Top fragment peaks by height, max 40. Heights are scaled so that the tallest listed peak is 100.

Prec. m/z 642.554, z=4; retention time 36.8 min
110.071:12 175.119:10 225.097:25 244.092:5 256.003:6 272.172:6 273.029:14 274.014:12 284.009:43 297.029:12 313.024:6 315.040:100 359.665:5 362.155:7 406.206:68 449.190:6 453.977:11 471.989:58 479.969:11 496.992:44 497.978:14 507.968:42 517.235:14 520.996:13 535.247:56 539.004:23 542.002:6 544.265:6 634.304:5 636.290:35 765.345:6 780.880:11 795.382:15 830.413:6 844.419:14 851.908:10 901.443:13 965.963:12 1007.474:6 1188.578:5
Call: SHHSISSQTFEHPLVNETEGSSR selected as M+1
Chance of being right: 90%
Modified residues: none
Formula: C107H164N34O40
Calculated monoisotopic mass: 2565.1844 Da
Bond coverage: 11 of 22
From protein: E3 ubiquitin-protein ligase RLIM (RLIM, Q9NVW2)
Residues: 242-264
Taxon: Homo sapiens
Order not fixed by the main ion series: S1-H2, I5-Q8, T9-H12, P13-V15, G20-S22
Peaks accounted for:
110.07	H immonium
175.12	y_1
225.10	b_2
244.09	internal NE
359.67	b_7-H2O++
362.16	b_3
406.21	y_4
449.19	b_4
517.24	y_5-H2O
535.25	y_5
544.27	b_5-H2O
636.29	y_6
765.35	y_7
844.42	b_15++
851.91	y_15++
901.44	b_16++
965.96	b_17++
1007.47	b_18-H2O++
1188.58	y_11

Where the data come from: The sample was obtained from Homo sapiens. Protein cleavage by trypsin. The fragments were produced by HCD.